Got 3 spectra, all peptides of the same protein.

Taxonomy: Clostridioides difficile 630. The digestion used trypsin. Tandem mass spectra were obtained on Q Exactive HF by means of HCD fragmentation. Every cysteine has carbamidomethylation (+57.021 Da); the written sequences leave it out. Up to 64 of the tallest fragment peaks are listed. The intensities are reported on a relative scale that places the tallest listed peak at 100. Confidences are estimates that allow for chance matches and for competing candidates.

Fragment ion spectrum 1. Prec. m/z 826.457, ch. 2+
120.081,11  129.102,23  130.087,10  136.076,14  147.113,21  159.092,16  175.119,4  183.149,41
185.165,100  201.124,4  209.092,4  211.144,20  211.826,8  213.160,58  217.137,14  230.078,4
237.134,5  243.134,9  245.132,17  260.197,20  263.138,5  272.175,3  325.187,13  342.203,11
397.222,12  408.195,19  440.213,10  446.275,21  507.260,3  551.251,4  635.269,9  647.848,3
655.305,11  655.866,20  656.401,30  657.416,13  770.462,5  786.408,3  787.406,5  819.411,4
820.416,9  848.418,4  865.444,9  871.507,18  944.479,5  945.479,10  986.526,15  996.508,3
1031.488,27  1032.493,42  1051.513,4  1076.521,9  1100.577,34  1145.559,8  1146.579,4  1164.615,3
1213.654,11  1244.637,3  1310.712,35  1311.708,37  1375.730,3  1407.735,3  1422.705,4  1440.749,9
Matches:
- VIEPLNDTNPLWLK	almost certain, 99%
Interpreted peaks:
120.081,11 [?]  129.102,23 [y1-H2O]  130.087,10 [y1-NH3]  136.076,14 [?]  147.113,21 [y1]  159.092,16 [imm. W]  175.119,4 [?]  183.149,41 [internal-PL-CO]
185.165,100 [a2]  201.124,4 [?]  209.092,4 [?]  211.144,20 [internal-PL]  211.826,8 [?]  213.160,58 [b2]  217.137,14 [?]  230.078,4 [internal-ND]
237.134,5 [?]  243.134,9 [internal-IE]  245.132,17 [?]  260.197,20 [y2]  263.138,5 [?]  272.175,3 [?]  325.187,13 [internal-PLN]  342.203,11 [b3]
397.222,12 [internal-PLW]  408.195,19 [?]  440.213,10 [internal-PLND]  446.275,21 [y3]  507.260,3 [?]  551.251,4 [?]  635.269,9 [?]  647.848,3 [?]
655.305,11 [internal-PLNDTN]  655.866,20 [y11^2+]  656.401,30 [?]  657.416,13 [?]  770.462,5 [y6]  786.408,3 [?]  787.406,5 [?]  819.411,4 [?]
820.416,9 [?]  848.418,4 [?]  865.444,9 [b8-NH3]  871.507,18 [y7]  944.479,5 [?]  945.479,10 [?]  986.526,15 [y8]  996.508,3 [b9]
1031.488,27 [?]  1032.493,42 [?]  1051.513,4 [?]  1076.521,9 [b10-NH3]  1100.577,34 [y9]  1145.559,8 [?]  1146.579,4 [?]  1164.615,3 [?]
1213.654,11 [y10]  1244.637,3 [?]  1310.712,35 [y11]  1311.708,37 [y11 isotope]  1375.730,3 [?]  1407.735,3 [?]  1422.705,4 [y12-NH3]  1440.749,9 [?]

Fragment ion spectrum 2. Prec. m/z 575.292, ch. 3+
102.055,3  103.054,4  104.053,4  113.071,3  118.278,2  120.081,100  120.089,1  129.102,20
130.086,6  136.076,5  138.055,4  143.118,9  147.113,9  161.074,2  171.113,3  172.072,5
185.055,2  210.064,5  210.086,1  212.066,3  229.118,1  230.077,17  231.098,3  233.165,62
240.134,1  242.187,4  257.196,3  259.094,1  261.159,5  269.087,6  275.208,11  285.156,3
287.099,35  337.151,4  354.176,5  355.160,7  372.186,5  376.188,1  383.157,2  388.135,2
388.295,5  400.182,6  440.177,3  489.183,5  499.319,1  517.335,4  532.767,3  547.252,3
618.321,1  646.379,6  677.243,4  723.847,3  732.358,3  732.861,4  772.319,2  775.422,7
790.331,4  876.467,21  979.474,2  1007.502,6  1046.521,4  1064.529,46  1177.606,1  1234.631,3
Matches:
- FIDNGIGMTEEEIKK	almost certain, 99%
Interpreted peaks:
102.055,3 [imm. E]  103.054,4 [?]  104.053,4 [imm. M]  113.071,3 [?]  118.278,2 [?]  120.081,100 [imm. F]  120.089,1 [?]  129.102,20 [y1-H2O]
130.086,6 [y1-NH3]  136.076,5 [?]  138.055,4 [?]  143.118,9 [internal-GI-CO]  147.113,9 [y1]  161.074,2 [?]  171.113,3 [internal-GI]  172.072,5 [internal-NG]
185.055,2 [?]  210.064,5 [?]  210.086,1 [?]  212.066,3 [?]  229.118,1 [internal-ID]  230.077,17 [internal-DN]  231.098,3 [internal-TE]  233.165,62 [a2]
240.134,1 [?]  242.187,4 [internal-IK]  257.196,3 [y2-H2O]  259.094,1 [internal-EE]  261.159,5 [b2]  269.087,6 [?]  275.208,11 [y2]  285.156,3 [internal-NGI]
287.099,35 [internal-DNG]  337.151,4 [?]  354.176,5 [?]  355.160,7 [?]  372.186,5 [?]  376.188,1 [b3]  383.157,2 [?]  388.135,2 [internal-EEE]
388.295,5 [y3]  400.182,6 [internal-IDNG]  440.177,3 [?]  489.183,5 [internal-TEEE]  499.319,1 [y4-H2O]  517.335,4 [y4]  532.767,3 [y9^2+]  547.252,3 [b5]
618.321,1 [?]  646.379,6 [y5]  677.243,4 [?]  723.847,3 [y13-NH3^2+]  732.358,3 [y13^2+]  732.861,4 [y13^2+ isotope]  772.319,2 [?]  775.422,7 [y6]
790.331,4 [?]  876.467,21 [y7]  979.474,2 [?]  1007.502,6 [y8]  1046.521,4 [y9-H2O]  1064.529,46 [y9]  1177.606,1 [y10]  1234.631,3 [y11]

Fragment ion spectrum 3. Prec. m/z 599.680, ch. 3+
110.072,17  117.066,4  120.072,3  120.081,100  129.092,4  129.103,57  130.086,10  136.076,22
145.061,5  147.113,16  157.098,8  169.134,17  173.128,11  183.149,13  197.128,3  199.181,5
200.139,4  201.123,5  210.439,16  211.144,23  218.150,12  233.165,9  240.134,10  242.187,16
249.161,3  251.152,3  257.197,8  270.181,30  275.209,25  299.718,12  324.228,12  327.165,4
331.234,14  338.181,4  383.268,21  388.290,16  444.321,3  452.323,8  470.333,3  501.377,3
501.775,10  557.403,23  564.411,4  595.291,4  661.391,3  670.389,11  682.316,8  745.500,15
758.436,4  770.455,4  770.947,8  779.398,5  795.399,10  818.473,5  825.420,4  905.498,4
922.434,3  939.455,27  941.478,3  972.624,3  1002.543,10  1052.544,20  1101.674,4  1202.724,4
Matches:
- GSISIHTENIFPIIKK	almost certain, 99%
Interpreted peaks:
110.072,17 [imm. H]  117.066,4 [a2]  120.072,3 [?]  120.081,100 [imm. F]  129.092,4 [?]  129.103,57 [y1-H2O]  130.086,10 [y1-NH3]  136.076,22 [?]
145.061,5 [b2]  147.113,16 [y1]  157.098,8 [?]  169.134,17 [?]  173.128,11 [internal-SI-CO]  183.149,13 [internal-PI-CO]  197.128,3 [?]  199.181,5 [?]
200.139,4 [?]  201.123,5 [internal-SI]  210.439,16 [?]  211.144,23 [internal-PI]  218.150,12 [?]  233.165,9 [?]  240.134,10 [b3-H2O]  242.187,16 [internal-IK]
249.161,3 [?]  251.152,3 [internal-IH]  257.197,8 [y2-H2O]  270.181,30 [?]  275.209,25 [y2]  299.718,12 [y5^2+]  324.228,12 [internal-PII]  327.165,4 [b4-H2O]
331.234,14 [?]  338.181,4 [internal-SIH]  383.268,21 [?]  388.290,16 [y3]  444.321,3 [?]  452.323,8 [internal-PIIK]  470.333,3 [?]  501.377,3 [y4]
501.775,10 [?]  557.403,23 [?]  564.411,4 [?]  595.291,4 [?]  661.391,3 [y11-H2O^2+]  670.389,11 [y11^2+]  682.316,8 [?]  745.500,15 [y6]
758.436,4 [?]  770.455,4 [y13^2+]  770.947,8 [?]  779.398,5 [?]  795.399,10 [?]  818.473,5 [y14-NH3^2+]  825.420,4 [b8]  905.498,4 [?]
922.434,3 [b9-NH3]  939.455,27 [b9]  941.478,3 [?]  972.624,3 [y8]  1002.543,10 [?]  1052.544,20 [b10]  1101.674,4 [y9]  1202.724,4 [y10]

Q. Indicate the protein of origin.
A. Heat shock protein 90 (Heat shock protein HtpG)(High temperature protein G) (htpG, Q18D10).

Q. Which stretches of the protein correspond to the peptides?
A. GSISIHTENIFPIIKK (6-21), FIDNGIGMTEEEIKK (77-91), VIEPLNDTNPLWLK (242-255).

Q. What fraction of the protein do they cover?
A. covered=45; length=645 residues; coverage=7%